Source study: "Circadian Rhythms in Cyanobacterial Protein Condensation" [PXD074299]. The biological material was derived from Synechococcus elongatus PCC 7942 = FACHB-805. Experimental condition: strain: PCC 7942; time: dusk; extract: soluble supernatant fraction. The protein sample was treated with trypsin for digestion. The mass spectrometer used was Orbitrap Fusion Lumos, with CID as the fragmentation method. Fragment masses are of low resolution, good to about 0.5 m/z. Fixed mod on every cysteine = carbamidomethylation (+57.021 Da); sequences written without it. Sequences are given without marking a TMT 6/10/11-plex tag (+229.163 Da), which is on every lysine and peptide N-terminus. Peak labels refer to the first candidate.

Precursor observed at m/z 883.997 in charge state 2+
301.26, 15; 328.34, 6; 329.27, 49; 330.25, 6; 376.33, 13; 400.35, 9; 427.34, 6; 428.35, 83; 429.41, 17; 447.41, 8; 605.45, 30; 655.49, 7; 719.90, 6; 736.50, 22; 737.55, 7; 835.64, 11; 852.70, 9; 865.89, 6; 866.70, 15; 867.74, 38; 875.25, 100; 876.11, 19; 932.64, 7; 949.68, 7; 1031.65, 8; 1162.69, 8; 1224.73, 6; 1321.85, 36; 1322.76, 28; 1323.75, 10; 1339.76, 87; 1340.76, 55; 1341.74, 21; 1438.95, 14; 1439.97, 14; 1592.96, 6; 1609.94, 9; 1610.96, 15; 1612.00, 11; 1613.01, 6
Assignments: y1 +K = 376.33 | y2 +A = 447.41 | y4 +GT = 605.45 | y5 +M = 736.50 | y6 +V = 835.64 | y7 +N = 949.68 | y10 +P(+15.99)NY = 1339.76 | y11 +V = 1438.95 | y11++ = 719.90 | b1 +V = 329.27 | b2 +V = 428.35 | b4 +P(+15.99)N = 655.49 | b7 +YNV = 1031.65 | b8 +M = 1162.69 | a1 = 301.26 | a2 = 400.35 | prec-H2O++ = 875.25 | y5 isotope = 737.55 | y10 isotope = 1340.76 | y11 isotope = 1439.97
Suggested sequence: VVP(+15.99)NYNVMGTAK
Estimated probability: 99%
Backbone bonds with an ion: 9 of 11
Precursor neutral mass: 1765.979 Da
Residues the ladder does not order: P3-N4, G9-T10